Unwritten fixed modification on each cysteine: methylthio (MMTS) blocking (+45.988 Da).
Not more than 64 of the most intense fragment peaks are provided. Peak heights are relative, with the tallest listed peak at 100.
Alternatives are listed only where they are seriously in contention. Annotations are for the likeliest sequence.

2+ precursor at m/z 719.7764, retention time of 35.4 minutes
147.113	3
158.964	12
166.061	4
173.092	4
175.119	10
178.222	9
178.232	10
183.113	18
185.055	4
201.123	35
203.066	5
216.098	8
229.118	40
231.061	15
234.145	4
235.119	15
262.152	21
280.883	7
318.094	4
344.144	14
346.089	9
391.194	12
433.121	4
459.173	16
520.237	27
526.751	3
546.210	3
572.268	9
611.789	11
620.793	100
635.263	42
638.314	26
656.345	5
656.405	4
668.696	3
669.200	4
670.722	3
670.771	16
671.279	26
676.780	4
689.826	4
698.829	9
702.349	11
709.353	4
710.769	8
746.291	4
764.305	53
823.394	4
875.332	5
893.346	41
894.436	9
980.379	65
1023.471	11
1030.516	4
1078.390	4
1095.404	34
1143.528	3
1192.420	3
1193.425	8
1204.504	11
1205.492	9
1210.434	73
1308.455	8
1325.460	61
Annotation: y1 (175.119), int DS-H2O (185.055), a2 (201.123), int DS (203.066), b2 (229.118), int DD (231.061), y2 (262.152), int DDS (318.094), b3 (344.144), int DDD (346.089), y3 (391.194), int DDDS (433.121), b4 (459.173), y4 (520.237), b5 (546.210), y5 (635.263), parent-H2O²⁺ (710.769), y6-H2O (746.291), y6 (764.305), y7-H2O (875.332), y7 (893.346), y8 (980.379), y9-NH3 (1078.390), y9 (1095.404), y10-H2O (1192.420), y10 (1210.434), y11 (1325.460)
Candidate: LDDDSEEDEESR
Confidence: confident
Formula: C54H83N15O31; Bonds covered: 11 of 11; Protein match: Splicing factor, suppressor of white-apricot homolog (Sfswap, Q3USH5); Position in protein: 597-608; Taxon: Mus musculus; Neutral mass: 1437.538 Da; Order taken from the database: none

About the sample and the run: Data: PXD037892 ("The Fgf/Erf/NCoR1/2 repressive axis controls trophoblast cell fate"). Origin (species): Mus musculus. Experimental condition: strain: TSGFP trophoblast stem cell line; material: trophoblast stem cells; genotype: Tbl1x-3xFlag overexpression; treatment: PD0325901; dose: 3 µM; extract: anti-FLAG co-immunoprecipitation of nuclear extract, on-bead digest; method: Orbitrap Fusion Lumos. Peptides were produced with trypsin as the protease. MS2 fragmentation method: HCD.